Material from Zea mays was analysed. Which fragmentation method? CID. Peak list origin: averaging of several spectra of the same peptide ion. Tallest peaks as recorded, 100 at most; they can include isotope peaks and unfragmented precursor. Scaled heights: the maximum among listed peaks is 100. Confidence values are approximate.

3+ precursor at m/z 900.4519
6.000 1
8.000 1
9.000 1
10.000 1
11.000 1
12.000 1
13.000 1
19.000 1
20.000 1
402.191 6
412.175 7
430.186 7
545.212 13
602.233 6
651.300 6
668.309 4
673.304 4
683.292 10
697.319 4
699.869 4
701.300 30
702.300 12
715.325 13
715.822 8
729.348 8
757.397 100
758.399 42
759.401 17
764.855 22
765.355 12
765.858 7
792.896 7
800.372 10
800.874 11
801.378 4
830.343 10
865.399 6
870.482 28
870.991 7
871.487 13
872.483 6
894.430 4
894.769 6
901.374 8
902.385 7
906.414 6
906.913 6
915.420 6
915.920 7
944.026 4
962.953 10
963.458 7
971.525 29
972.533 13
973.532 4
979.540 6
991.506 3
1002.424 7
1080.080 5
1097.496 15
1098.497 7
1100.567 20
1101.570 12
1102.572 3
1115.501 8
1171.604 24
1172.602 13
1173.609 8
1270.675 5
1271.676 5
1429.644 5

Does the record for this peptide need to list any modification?
The answer is no.

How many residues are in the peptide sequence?
Peptide length = 26 residues.

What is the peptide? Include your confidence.
GADSVDGVEATIWQVAETLPEEALAK
P(correct): 99%
Runners-up: n/a

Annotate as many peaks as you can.
a5 402.191; b5-H2O 412.175; b5 430.186; b6 545.212; b7 602.233; a8 673.304; b8-H2O 683.292; y13(2+) 699.869; b8 701.300; b8 iso1 702.300; y7 757.397; y7 iso1 758.399; y7 iso2 759.401; y14(2+) 792.896; b9 830.343; y8 870.482; y8 iso1 871.487; y8 iso2 872.483; precursor-H2O(3+) 894.430; precursor-H2O(3+) iso1 894.769; y9 971.525; y9 iso1 972.533; y9 iso2 973.532; y18-NH3(2+) 991.506; b11 1002.424; b12-H2O 1097.496; b12-H2O iso1 1098.497; y10 1100.567; y10 iso1 1101.570; y10 iso2 1102.572; b12 1115.501; y11 1171.604; y11 iso1 1172.602; y11 iso2 1173.609; y12 1270.675; y12 iso1 1271.676; b14 1429.644

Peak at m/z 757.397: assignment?
m/z 757.397 is labelled y7, which refers to the last 7 residues (PEEALAK), charge 1+.